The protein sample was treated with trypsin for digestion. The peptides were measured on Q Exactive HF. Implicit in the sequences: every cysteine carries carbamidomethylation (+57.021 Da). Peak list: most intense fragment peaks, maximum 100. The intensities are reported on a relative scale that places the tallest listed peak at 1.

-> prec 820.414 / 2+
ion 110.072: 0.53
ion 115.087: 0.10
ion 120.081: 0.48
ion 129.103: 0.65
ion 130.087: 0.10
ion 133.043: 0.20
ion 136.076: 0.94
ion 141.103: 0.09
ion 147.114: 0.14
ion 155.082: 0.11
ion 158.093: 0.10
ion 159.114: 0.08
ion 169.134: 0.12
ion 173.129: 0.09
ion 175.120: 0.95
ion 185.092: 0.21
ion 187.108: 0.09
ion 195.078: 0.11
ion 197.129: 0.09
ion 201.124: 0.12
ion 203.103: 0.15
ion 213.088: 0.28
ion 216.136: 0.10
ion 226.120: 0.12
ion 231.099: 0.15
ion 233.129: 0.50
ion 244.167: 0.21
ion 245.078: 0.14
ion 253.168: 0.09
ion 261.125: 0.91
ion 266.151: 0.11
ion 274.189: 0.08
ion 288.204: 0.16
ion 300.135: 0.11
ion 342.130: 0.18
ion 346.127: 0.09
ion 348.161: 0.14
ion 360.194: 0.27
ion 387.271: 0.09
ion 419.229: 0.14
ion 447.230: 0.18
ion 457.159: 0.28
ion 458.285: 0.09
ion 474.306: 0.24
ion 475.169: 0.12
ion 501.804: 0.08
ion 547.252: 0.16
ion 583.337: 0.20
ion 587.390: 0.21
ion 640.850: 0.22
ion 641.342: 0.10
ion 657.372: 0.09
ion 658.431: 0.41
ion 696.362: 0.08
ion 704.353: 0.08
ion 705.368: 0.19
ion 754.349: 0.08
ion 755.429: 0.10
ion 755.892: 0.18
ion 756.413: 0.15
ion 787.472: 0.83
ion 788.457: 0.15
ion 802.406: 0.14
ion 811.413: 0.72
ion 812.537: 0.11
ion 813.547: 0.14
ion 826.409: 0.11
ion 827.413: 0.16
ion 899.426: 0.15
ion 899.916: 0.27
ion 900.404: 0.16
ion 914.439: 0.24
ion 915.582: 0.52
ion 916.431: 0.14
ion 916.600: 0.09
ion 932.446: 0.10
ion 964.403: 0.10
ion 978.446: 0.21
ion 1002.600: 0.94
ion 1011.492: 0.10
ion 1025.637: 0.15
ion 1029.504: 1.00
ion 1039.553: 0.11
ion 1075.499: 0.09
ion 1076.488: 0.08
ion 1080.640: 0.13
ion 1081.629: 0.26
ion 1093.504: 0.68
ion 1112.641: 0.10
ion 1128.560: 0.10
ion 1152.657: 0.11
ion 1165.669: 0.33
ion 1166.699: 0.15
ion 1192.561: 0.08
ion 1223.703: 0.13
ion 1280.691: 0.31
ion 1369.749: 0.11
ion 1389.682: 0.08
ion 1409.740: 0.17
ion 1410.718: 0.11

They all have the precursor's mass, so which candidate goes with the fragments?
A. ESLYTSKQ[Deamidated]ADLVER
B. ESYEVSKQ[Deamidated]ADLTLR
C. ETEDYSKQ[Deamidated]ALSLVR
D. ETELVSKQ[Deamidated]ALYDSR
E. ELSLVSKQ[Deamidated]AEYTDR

ETEDYSKQ[Deamidated]ALSLVR, labeled C.

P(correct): 0.99
Assigned peaks:
175.120,y1
274.189,y2
387.271,y3
474.306,y4
587.390,y5
658.431,y6
787.472,y7
458.285,y8++
1002.600,y9
501.804,y9++
1165.669,y10
583.337,y10++
1280.691,y11
640.850,y11++
1409.740,y12
705.368,y12++
755.892,y13++
231.099,b2
475.169,b4
158.093,y1-NH3
696.362,y12-H2O++
213.088,b2-H2O
342.130,b3-H2O
457.159,b4-H2O
964.403,b8-H2O
203.103,a2
811.413,parent-H2O++
346.127,internal-TED
136.076,imm. Y